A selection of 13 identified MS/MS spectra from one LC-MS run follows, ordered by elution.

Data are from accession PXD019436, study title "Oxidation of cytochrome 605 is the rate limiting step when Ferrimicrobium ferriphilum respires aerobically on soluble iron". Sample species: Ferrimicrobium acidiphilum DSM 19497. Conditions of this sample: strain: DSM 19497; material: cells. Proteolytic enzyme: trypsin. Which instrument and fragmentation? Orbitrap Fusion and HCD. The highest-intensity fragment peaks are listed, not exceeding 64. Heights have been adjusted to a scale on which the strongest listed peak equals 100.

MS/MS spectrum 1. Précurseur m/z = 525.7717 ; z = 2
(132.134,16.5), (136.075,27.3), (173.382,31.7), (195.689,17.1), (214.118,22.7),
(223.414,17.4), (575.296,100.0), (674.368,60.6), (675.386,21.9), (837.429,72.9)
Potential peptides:
#1 GGVYVGAYHK | 90%
Labelled peaks:
(132.134,16.5) <unassigned>, (136.075,27.3) <Imm-Y>, (173.382,31.7) <unassigned>, (195.689,17.1) <unassigned>, (214.118,22.7) <b3+>,
(223.414,17.4) <unassigned>, (575.296,100.0) <y5+>, (674.368,60.6) <y6+>, (675.386,21.9) <unassigned>, (837.429,72.9) <y7+>

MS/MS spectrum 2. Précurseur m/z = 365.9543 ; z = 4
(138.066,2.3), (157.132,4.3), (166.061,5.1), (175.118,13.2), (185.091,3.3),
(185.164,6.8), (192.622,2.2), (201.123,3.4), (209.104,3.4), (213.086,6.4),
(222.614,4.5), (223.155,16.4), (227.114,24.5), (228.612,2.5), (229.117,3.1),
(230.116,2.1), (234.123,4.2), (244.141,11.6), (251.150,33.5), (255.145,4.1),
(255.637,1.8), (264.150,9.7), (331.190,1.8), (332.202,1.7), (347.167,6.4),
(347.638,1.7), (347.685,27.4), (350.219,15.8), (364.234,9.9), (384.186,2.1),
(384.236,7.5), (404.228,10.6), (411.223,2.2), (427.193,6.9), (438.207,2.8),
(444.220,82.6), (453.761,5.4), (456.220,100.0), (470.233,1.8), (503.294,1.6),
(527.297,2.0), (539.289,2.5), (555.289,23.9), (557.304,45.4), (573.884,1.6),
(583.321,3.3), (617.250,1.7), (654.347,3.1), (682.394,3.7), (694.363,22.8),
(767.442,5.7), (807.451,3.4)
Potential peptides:
#1 SRPDVVIHLPGDR | 99%
Labelled peaks:
(138.066,2.3) <unassigned>, (157.132,4.3) <unassigned>, (166.061,5.1) <unassigned>, (175.118,13.2) <y1+>, (185.091,3.3) <PD-CO internal>,
(185.164,6.8) <unassigned>, (192.622,2.2) <unassigned>, (201.123,3.4) <unassigned>, (209.104,3.4) <unassigned>, (213.086,6.4) <PD internal>,
(222.614,4.5) <y4++>, (223.155,16.4) <IH-CO internal>, (227.114,24.5) <b2-NH3+>, (228.612,2.5) <b4++>, (229.117,3.1) <unassigned>,
(230.116,2.1) <unassigned>, (234.123,4.2) <unassigned>, (244.141,11.6) <b2+>, (251.150,33.5) <IH internal>, (255.145,4.1) <unassigned>,
(255.637,1.8) <unassigned>, (264.150,9.7) <unassigned>, (331.190,1.8) <unassigned>, (332.202,1.7) <unassigned>, (347.167,6.4) <y3+>,
(347.638,1.7) <unassigned>, (347.685,27.4) <y6++>, (350.219,15.8) <VIH internal>, (364.234,9.9) <IHL internal>, (384.186,2.1) <unassigned>,
(384.236,7.5) <unassigned>, (404.228,10.6) <y7++>, (411.223,2.2) <PDVV internal>, (427.193,6.9) <y4-NH3+>, (438.207,2.8) <b4-H2O+>,
(444.220,82.6) <y4+>, (453.761,5.4) <y8++>, (456.220,100.0) <b4+>, (470.233,1.8) <unassigned>, (503.294,1.6) <y9++>,
(527.297,2.0) <a5+>, (539.289,2.5) <y5-H2O+>, (555.289,23.9) <b5+>, (557.304,45.4) <y5+>, (573.884,1.6) <unassigned>,
(583.321,3.3) <unassigned>, (617.250,1.7) <unassigned>, (654.347,3.1) <unassigned>, (682.394,3.7) <unassigned>, (694.363,22.8) <y6+>,
(767.442,5.7) <b7+>, (807.451,3.4) <y7+>

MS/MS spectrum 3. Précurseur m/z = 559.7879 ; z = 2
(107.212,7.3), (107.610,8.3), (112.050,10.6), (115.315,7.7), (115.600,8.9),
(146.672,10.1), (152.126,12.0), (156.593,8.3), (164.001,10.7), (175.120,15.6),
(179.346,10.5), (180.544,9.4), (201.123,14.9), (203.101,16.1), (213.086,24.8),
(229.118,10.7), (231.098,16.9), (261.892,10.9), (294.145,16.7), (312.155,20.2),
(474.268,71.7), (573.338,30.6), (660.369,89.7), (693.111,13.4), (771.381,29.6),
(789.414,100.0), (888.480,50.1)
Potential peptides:
#1 ETVESVGLER | 99%
Labelled peaks:
(107.212,7.3) <unassigned>, (107.610,8.3) <unassigned>, (112.050,10.6) <unassigned>, (115.315,7.7) <unassigned>, (115.600,8.9) <unassigned>,
(146.672,10.1) <unassigned>, (152.126,12.0) <unassigned>, (156.593,8.3) <unassigned>, (164.001,10.7) <unassigned>, (175.120,15.6) <y1+>,
(179.346,10.5) <unassigned>, (180.544,9.4) <unassigned>, (201.123,14.9) <TV internal>, (203.101,16.1) <a2+>, (213.086,24.8) <b2-H2O+>,
(229.118,10.7) <VE internal>, (231.098,16.9) <b2+>, (261.892,10.9) <unassigned>, (294.145,16.7) <unassigned>, (312.155,20.2) <b3-H2O+>,
(474.268,71.7) <y4+>, (573.338,30.6) <y5+>, (660.369,89.7) <y6+>, (693.111,13.4) <unassigned>, (771.381,29.6) <unassigned>,
(789.414,100.0) <y7+>, (888.480,50.1) <y8+>

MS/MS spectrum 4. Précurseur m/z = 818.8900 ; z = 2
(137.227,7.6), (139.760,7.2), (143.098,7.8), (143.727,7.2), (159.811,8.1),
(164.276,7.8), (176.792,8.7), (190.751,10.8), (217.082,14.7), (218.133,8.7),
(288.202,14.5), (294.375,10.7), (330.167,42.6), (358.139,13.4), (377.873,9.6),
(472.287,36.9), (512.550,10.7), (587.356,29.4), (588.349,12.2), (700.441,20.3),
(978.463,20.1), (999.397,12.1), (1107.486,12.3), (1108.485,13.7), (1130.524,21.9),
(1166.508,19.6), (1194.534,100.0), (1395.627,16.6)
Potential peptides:
#1 TDLISEEM[+15.9949]TEPLSR | 90%
Labelled peaks:
(137.227,7.6) <unassigned>, (139.760,7.2) <unassigned>, (143.098,7.8) <unassigned>, (143.727,7.2) <unassigned>, (159.811,8.1) <unassigned>,
(164.276,7.8) <unassigned>, (176.792,8.7) <unassigned>, (190.751,10.8) <unassigned>, (217.082,14.7) <b2+>, (218.133,8.7) <unassigned>,
(288.202,14.5) <unassigned>, (294.375,10.7) <unassigned>, (330.167,42.6) <b3+>, (358.139,13.4) <unassigned>, (377.873,9.6) <unassigned>,
(472.287,36.9) <y4+>, (512.550,10.7) <unassigned>, (587.356,29.4) <unassigned>, (588.349,12.2) <unassigned>, (700.441,20.3) <unassigned>,
(978.463,20.1) <y8+>, (999.397,12.1) <unassigned>, (1107.486,12.3) <y9+>, (1108.485,13.7) <y9+ 13C>, (1130.524,21.9) <unassigned>,
(1166.508,19.6) <unassigned>, (1194.534,100.0) <y10+>, (1395.627,16.6) <unassigned>

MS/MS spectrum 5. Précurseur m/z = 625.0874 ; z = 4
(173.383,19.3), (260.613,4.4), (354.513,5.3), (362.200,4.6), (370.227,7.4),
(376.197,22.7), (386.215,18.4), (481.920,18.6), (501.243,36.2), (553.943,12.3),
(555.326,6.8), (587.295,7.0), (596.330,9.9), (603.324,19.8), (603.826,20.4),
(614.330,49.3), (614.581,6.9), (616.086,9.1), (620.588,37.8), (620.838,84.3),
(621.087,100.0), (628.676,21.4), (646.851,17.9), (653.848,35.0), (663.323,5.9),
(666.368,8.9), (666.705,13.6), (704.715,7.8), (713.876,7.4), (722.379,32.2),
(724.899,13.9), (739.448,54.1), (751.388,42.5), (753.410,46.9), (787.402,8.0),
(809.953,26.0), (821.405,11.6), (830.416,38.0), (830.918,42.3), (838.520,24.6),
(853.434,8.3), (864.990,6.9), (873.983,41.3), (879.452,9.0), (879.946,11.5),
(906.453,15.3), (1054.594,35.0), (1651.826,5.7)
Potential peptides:
#1 VRDLAALVSEHTGVGIQHLDNPR | 99%
Labelled peaks:
(173.383,19.3) <unassigned>, (260.613,4.4) <unassigned>, (354.513,5.3) <unassigned>, (362.200,4.6) <unassigned>, (370.227,7.4) <b7++>,
(376.197,22.7) <y6++>, (386.215,18.4) <y3+>, (481.920,18.6) <y13+++>, (501.243,36.2) <y4+>, (553.943,12.3) <y15+++>,
(555.326,6.8) <b5+>, (587.295,7.0) <unassigned>, (596.330,9.9) <b11++>, (603.324,19.8) <y11++>, (603.826,20.4) <y11++ 13C>,
(614.330,49.3) <y5+>, (614.581,6.9) <unassigned>, (616.086,9.1) <unassigned>, (620.588,37.8) <precursor-H2O++++>, (620.838,84.3) <precursor-NH3++++>,
(621.087,100.0) <precursor-NH3++++ 13C>, (628.676,21.4) <b18+++>, (646.851,17.9) <b12++>, (653.848,35.0) <y12++>, (663.323,5.9) <unassigned>,
(666.368,8.9) <b19+++>, (666.705,13.6) <b19+++ 13C>, (704.715,7.8) <b20+++>, (713.876,7.4) <unassigned>, (722.379,32.2) <y13++>,
(724.899,13.9) <b14++>, (739.448,54.1) <b7+>, (751.388,42.5) <y6+>, (753.410,46.9) <b15++>, (787.402,8.0) <unassigned>,
(809.953,26.0) <b16++>, (821.405,11.6) <y15-H2O++>, (830.416,38.0) <y15++>, (830.918,42.3) <y15++ 13C>, (838.520,24.6) <b8+>,
(853.434,8.3) <unassigned>, (864.990,6.9) <unassigned>, (873.983,41.3) <b17++>, (879.452,9.0) <y7+>, (879.946,11.5) <y16++>,
(906.453,15.3) <unassigned>, (1054.594,35.0) <b10+>, (1651.826,5.7) <unassigned>

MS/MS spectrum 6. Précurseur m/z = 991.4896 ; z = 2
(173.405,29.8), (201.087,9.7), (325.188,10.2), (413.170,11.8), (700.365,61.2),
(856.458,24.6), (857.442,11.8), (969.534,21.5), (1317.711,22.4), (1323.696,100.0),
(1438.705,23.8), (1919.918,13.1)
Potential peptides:
#1 AEETLDPEQLGVPEDAIR | 90%
Labelled peaks:
(173.405,29.8) <unassigned>, (201.087,9.7) <b2+>, (325.188,10.2) <unassigned>, (413.170,11.8) <b4-H2O+>, (700.365,61.2) <y6+>,
(856.458,24.6) <y8+>, (857.442,11.8) <unassigned>, (969.534,21.5) <y9+>, (1317.711,22.4) <unassigned>, (1323.696,100.0) <y12+>,
(1438.705,23.8) <y13+>, (1919.918,13.1) <unassigned>

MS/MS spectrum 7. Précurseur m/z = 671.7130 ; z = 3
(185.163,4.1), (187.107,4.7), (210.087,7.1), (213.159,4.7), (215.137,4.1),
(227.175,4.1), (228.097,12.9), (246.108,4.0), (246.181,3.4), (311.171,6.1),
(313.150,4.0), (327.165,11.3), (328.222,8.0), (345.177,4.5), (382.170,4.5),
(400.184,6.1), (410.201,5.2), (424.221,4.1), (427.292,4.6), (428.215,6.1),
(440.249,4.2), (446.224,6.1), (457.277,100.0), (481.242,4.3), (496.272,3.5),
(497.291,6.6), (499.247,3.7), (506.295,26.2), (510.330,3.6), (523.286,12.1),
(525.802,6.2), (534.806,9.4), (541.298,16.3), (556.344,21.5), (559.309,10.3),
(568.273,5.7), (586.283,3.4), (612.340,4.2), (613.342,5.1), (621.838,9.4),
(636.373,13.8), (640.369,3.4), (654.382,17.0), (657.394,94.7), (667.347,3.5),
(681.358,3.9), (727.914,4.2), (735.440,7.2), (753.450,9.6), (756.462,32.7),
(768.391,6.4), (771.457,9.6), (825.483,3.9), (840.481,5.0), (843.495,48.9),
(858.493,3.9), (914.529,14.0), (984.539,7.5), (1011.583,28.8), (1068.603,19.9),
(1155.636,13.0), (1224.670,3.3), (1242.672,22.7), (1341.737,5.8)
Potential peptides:
#1 GSTVTLLVSSGPASVTVPNVK | 99%
Labelled peaks:
(185.163,4.1) <LV-CO internal>, (187.107,4.7) <VS internal>, (210.087,7.1) <unassigned>, (213.159,4.7) <LV internal>, (215.137,4.1) <TL internal>,
(227.175,4.1) <LL internal>, (228.097,12.9) <b3-H2O+>, (246.108,4.0) <b3+>, (246.181,3.4) <y2+>, (311.171,6.1) <VPN internal>,
(313.150,4.0) <SGPA internal>, (327.165,11.3) <b4-H2O+>, (328.222,8.0) <TLL internal>, (345.177,4.5) <b4+>, (382.170,4.5) <unassigned>,
(400.184,6.1) <unassigned>, (410.201,5.2) <unassigned>, (424.221,4.1) <unassigned>, (427.292,4.6) <VTLL internal>, (428.215,6.1) <b5-H2O+>,
(440.249,4.2) <y4-NH3+>, (446.224,6.1) <b5+>, (457.277,100.0) <y4+>, (481.242,4.3) <unassigned>, (496.272,3.5) <unassigned>,
(497.291,6.6) <y10-H2O++>, (499.247,3.7) <unassigned>, (506.295,26.2) <y10++>, (510.330,3.6) <unassigned>, (523.286,12.1) <unassigned>,
(525.802,6.2) <y11-H2O++>, (534.806,9.4) <y11++>, (541.298,16.3) <b6-H2O+>, (556.344,21.5) <y5+>, (559.309,10.3) <b6+>,
(568.273,5.7) <unassigned>, (586.283,3.4) <unassigned>, (612.340,4.2) <unassigned>, (613.342,5.1) <unassigned>, (621.838,9.4) <y13++>,
(636.373,13.8) <unassigned>, (640.369,3.4) <y6-NH3+>, (654.382,17.0) <b7-H2O+>, (657.394,94.7) <y6+>, (667.347,3.5) <unassigned>,
(681.358,3.9) <unassigned>, (727.914,4.2) <y15++>, (735.440,7.2) <unassigned>, (753.450,9.6) <b8-H2O+>, (756.462,32.7) <y7+>,
(768.391,6.4) <unassigned>, (771.457,9.6) <b8+>, (825.483,3.9) <y8-H2O+>, (840.481,5.0) <b9-H2O+>, (843.495,48.9) <y8+>,
(858.493,3.9) <b9+>, (914.529,14.0) <y9+>, (984.539,7.5) <b11-H2O+>, (1011.583,28.8) <y10+>, (1068.603,19.9) <y11+>,
(1155.636,13.0) <y12+>, (1224.670,3.3) <unassigned>, (1242.672,22.7) <y13+>, (1341.737,5.8) <y14+>

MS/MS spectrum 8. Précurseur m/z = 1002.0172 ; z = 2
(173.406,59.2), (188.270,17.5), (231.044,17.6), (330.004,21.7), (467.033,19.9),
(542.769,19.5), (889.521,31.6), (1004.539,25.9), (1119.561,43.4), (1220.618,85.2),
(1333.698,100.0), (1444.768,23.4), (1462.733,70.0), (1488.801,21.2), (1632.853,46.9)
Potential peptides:
#1 AGELGLELTDDATTSLLQR | 90%
Labelled peaks:
(173.406,59.2) <unassigned>, (188.270,17.5) <unassigned>, (231.044,17.6) <unassigned>, (330.004,21.7) <unassigned>, (467.033,19.9) <unassigned>,
(542.769,19.5) <unassigned>, (889.521,31.6) <y8+>, (1004.539,25.9) <y9+>, (1119.561,43.4) <y10+>, (1220.618,85.2) <y11+>,
(1333.698,100.0) <y12+>, (1444.768,23.4) <unassigned>, (1462.733,70.0) <y13+>, (1488.801,21.2) <unassigned>, (1632.853,46.9) <y15+>

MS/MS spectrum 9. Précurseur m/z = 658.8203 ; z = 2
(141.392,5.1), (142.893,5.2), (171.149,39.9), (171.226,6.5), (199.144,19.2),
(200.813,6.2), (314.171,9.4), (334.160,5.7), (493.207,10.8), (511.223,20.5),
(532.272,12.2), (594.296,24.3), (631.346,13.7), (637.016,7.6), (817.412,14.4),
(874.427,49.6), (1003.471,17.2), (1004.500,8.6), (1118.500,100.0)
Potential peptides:
#1 VVDEGGEVLEDR | 99%
Labelled peaks:
(141.392,5.1) <unassigned>, (142.893,5.2) <unassigned>, (171.149,39.9) <a2+>, (171.226,6.5) <unassigned>, (199.144,19.2) <b2+>,
(200.813,6.2) <unassigned>, (314.171,9.4) <b3+>, (334.160,5.7) <unassigned>, (493.207,10.8) <unassigned>, (511.223,20.5) <unassigned>,
(532.272,12.2) <y4+>, (594.296,24.3) <unassigned>, (631.346,13.7) <y5+>, (637.016,7.6) <unassigned>, (817.412,14.4) <y7+>,
(874.427,49.6) <y8+>, (1003.471,17.2) <y9+>, (1004.500,8.6) <unassigned>, (1118.500,100.0) <y10+>

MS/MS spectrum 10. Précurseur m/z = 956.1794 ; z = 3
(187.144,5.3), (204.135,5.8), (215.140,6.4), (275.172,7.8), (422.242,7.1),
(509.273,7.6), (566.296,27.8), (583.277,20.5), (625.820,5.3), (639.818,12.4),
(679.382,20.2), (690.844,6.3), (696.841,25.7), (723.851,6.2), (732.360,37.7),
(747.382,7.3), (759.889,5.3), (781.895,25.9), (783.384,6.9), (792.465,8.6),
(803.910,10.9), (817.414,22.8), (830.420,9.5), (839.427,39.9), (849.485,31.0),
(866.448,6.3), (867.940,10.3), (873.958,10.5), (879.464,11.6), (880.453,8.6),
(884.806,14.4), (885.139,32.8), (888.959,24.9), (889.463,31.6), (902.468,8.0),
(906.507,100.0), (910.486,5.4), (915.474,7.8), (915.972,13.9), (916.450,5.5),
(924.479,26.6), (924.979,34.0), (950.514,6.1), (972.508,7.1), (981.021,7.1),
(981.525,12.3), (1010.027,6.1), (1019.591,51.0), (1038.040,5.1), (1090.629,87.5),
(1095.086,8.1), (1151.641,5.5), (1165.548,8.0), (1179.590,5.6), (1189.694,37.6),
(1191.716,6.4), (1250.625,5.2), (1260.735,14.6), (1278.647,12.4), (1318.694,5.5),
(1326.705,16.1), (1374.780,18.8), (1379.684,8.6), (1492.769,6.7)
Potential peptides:
#1 LTPPNRPGSAGMAELNAVALGGLLGSFAGK | 99%
Labelled peaks:
(187.144,5.3) <a2+>, (204.135,5.8) <y2+>, (215.140,6.4) <b2+>, (275.172,7.8) <y3+>, (422.242,7.1) <y4+>,
(509.273,7.6) <y5+>, (566.296,27.8) <y6+>, (583.277,20.5) <unassigned>, (625.820,5.3) <b13++>, (639.818,12.4) <unassigned>,
(679.382,20.2) <unassigned>, (690.844,6.3) <unassigned>, (696.841,25.7) <unassigned>, (723.851,6.2) <unassigned>, (732.360,37.7) <unassigned>,
(747.382,7.3) <unassigned>, (759.889,5.3) <unassigned>, (781.895,25.9) <unassigned>, (783.384,6.9) <unassigned>, (792.465,8.6) <y8+>,
(803.910,10.9) <b16++>, (817.414,22.8) <unassigned>, (830.420,9.5) <b17-H2O++>, (839.427,39.9) <b17++>, (849.485,31.0) <y9+>,
(866.448,6.3) <unassigned>, (867.940,10.3) <unassigned>, (873.958,10.5) <unassigned>, (879.464,11.6) <unassigned>, (880.453,8.6) <b18-NH3++>,
(884.806,14.4) <y28+++>, (885.139,32.8) <y28+++ 13C>, (888.959,24.9) <b18++>, (889.463,31.6) <b18++ 13C>, (902.468,8.0) <unassigned>,
(906.507,100.0) <y10+>, (910.486,5.4) <unassigned>, (915.474,7.8) <b19-H2O++>, (915.972,13.9) <b19-NH3++>, (916.450,5.5) <unassigned>,
(924.479,26.6) <b19++>, (924.979,34.0) <b19++ 13C>, (950.514,6.1) <precursor-NH3+++>, (972.508,7.1) <b20-NH3++>, (981.021,7.1) <b20++>,
(981.525,12.3) <b20++ 13C>, (1010.027,6.1) <unassigned>, (1019.591,51.0) <y11+>, (1038.040,5.1) <b22++>, (1090.629,87.5) <y12+>,
(1095.086,8.1) <unassigned>, (1151.641,5.5) <unassigned>, (1165.548,8.0) <unassigned>, (1179.590,5.6) <b12+>, (1189.694,37.6) <y13+>,
(1191.716,6.4) <unassigned>, (1250.625,5.2) <b13+>, (1260.735,14.6) <y14+>, (1278.647,12.4) <unassigned>, (1318.694,5.5) <unassigned>,
(1326.705,16.1) <y28++>, (1374.780,18.8) <y15+>, (1379.684,8.6) <b14+>, (1492.769,6.7) <b15+>

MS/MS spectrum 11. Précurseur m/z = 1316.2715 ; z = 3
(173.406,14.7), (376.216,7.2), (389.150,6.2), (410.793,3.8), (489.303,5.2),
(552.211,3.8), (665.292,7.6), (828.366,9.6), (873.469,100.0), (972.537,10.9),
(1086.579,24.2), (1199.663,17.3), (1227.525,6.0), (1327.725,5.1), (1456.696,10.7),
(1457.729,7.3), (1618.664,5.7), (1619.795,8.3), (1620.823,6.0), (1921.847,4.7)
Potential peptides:
#1 EMQYLYNDGIDYIFMDSQTYEQLNVPESALGTAK | 90%
Labelled peaks:
(173.406,14.7) <unassigned>, (376.216,7.2) <y4+>, (389.150,6.2) <b3+>, (410.793,3.8) <unassigned>, (489.303,5.2) <y5+>,
(552.211,3.8) <b4+>, (665.292,7.6) <b5+>, (828.366,9.6) <b6+>, (873.469,100.0) <y9+>, (972.537,10.9) <y10+>,
(1086.579,24.2) <y11+>, (1199.663,17.3) <y12+>, (1227.525,6.0) <b10+>, (1327.725,5.1) <y13+>, (1456.696,10.7) <unassigned>,
(1457.729,7.3) <unassigned>, (1618.664,5.7) <unassigned>, (1619.795,8.3) <unassigned>, (1620.823,6.0) <unassigned>, (1921.847,4.7) <unassigned>

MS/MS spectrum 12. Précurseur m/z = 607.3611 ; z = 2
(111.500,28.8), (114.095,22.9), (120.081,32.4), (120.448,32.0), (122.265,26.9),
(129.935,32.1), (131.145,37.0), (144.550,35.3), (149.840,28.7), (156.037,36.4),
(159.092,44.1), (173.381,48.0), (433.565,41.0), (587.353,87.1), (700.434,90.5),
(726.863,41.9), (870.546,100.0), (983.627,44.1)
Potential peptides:
#1 ETLGLLVELAR | 90%
Labelled peaks:
(111.500,28.8) <unassigned>, (114.095,22.9) <unassigned>, (120.081,32.4) <unassigned>, (120.448,32.0) <unassigned>, (122.265,26.9) <unassigned>,
(129.935,32.1) <unassigned>, (131.145,37.0) <unassigned>, (144.550,35.3) <unassigned>, (149.840,28.7) <unassigned>, (156.037,36.4) <unassigned>,
(159.092,44.1) <unassigned>, (173.381,48.0) <unassigned>, (433.565,41.0) <unassigned>, (587.353,87.1) <y5+>, (700.434,90.5) <y6+>,
(726.863,41.9) <unassigned>, (870.546,100.0) <y8+>, (983.627,44.1) <y9+>

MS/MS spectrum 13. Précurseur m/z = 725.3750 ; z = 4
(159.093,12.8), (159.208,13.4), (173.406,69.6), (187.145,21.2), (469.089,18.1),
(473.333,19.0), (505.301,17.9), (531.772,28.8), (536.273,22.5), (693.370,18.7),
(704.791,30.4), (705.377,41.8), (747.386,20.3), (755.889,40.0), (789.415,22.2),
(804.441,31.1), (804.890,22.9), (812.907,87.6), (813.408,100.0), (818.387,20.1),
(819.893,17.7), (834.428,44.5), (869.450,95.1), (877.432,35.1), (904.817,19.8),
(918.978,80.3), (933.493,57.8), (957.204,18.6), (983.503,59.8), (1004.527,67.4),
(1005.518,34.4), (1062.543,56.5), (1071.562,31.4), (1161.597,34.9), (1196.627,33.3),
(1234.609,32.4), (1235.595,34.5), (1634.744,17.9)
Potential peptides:
#1 WAIHPTQVEVLNDVYRPTQELFDK | 90%
Labelled peaks:
(159.093,12.8) <Imm-W>, (159.208,13.4) <unassigned>, (173.406,69.6) <unassigned>, (187.145,21.2) <unassigned>, (469.089,18.1) <unassigned>,
(473.333,19.0) <unassigned>, (505.301,17.9) <unassigned>, (531.772,28.8) <b9++>, (536.273,22.5) <unassigned>, (693.370,18.7) <unassigned>,
(704.791,30.4) <unassigned>, (705.377,41.8) <unassigned>, (747.386,20.3) <unassigned>, (755.889,40.0) <y12++>, (789.415,22.2) <unassigned>,
(804.441,31.1) <unassigned>, (804.890,22.9) <unassigned>, (812.907,87.6) <y13++>, (813.408,100.0) <y13++ 13C>, (818.387,20.1) <unassigned>,
(819.893,17.7) <unassigned>, (834.428,44.5) <b7+>, (869.450,95.1) <y14++>, (877.432,35.1) <unassigned>, (904.817,19.8) <y23+++>,
(918.978,80.3) <y15++>, (933.493,57.8) <b8+>, (957.204,18.6) <unassigned>, (983.503,59.8) <y16++>, (1004.527,67.4) <unassigned>,
(1005.518,34.4) <unassigned>, (1062.543,56.5) <b9+>, (1071.562,31.4) <unassigned>, (1161.597,34.9) <b10+>, (1196.627,33.3) <unassigned>,
(1234.609,32.4) <unassigned>, (1235.595,34.5) <unassigned>, (1634.744,17.9) <unassigned>